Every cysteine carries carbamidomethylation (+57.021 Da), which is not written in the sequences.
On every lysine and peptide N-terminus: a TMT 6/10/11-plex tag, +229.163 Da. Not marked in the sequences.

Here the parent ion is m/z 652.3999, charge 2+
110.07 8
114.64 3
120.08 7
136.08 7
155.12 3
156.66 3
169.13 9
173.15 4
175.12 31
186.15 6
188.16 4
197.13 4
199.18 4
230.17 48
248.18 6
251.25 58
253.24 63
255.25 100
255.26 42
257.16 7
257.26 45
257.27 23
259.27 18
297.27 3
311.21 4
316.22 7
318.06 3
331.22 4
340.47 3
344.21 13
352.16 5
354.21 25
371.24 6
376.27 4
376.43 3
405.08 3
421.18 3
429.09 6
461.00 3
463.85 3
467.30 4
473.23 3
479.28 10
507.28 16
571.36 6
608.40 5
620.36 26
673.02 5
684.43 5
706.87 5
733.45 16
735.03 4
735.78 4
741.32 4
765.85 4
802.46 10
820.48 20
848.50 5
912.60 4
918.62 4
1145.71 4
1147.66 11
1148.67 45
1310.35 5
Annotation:
230.17	cleaved tag
175.12	y1
620.36	b3
354.21	y3-17
820.48	b5
507.28	b2
733.45	b4
344.21	b1
802.46	b5-18
479.28	a2
136.08	immonium Y
257.16	y2-17
316.22	a1
371.24	y3
571.36	y5
684.43	y6
467.30	y4-17
Match: NYLLSLPVR (near certain)
Explained intensity: 31%
Protein: mitogen-activated protein kinase (A0A3Q2D9I5)
Location: 253-261

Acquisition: organism=Cyprinodon variegatus. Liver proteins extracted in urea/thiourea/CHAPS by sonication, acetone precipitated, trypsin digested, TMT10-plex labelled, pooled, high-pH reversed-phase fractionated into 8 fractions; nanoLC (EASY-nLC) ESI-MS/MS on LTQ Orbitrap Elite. Recorded for this sample: run type: fraction series; material: liver; sex: male; TMT mix: 5 ethinyl estradiol 100 ng/L pools and 5 solvent control (DMSO) pools; time: 7 days exposure. Proteolytic enzyme: trypsin. Acquired on LTQ Orbitrap Elite.